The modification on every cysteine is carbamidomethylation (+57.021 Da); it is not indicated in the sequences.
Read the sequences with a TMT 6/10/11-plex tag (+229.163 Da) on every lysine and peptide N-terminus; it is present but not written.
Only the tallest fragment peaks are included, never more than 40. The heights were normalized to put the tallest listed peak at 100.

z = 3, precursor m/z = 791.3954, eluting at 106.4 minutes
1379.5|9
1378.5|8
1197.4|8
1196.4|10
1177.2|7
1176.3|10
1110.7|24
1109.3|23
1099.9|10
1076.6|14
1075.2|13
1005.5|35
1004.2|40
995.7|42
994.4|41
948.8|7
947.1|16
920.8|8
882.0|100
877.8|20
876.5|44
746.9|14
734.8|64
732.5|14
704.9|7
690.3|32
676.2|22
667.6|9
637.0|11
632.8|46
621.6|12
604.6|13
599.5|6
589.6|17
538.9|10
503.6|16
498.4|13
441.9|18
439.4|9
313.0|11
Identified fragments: 604.6 y4; 732.5 y6; 876.5 y8; 1378.5 y14; 621.6 b3; 1099.9 b19^2; 676.2 b10-H2O^2
Match: YVELFLN[Deamidated]STAGASGGAYEHR
Estimated probability: 85%
Mods: deamidation on N7 | Error: -0.2 ppm | Share of listed intensity explained: 15% | Cleavages seen: 6 of 19 | From protein: Heterogeneous nuclear ribonucleoprotein H (HNRNPH1, P31943) | Neutral mass: 2371.164 Da | Order taken from the database: Y1-E3, L4-L6, N7-A12, S13-G14, G15-A16, Y17-H19

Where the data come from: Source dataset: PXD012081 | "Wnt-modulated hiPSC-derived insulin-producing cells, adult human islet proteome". Sample: Homo sapiens. The sample: run type: fraction series; material: hiPSC-derived pancreatic endocrine cells and adult pancreatic islets (mixed in TMT pool); extract: basic pH reversed-phase peptide fraction. Cleaved with trypsin. MS2 spectra: CID, acquired on Orbitrap Fusion. Fragments were measured at unit resolution, so match them within 0.5 m/z.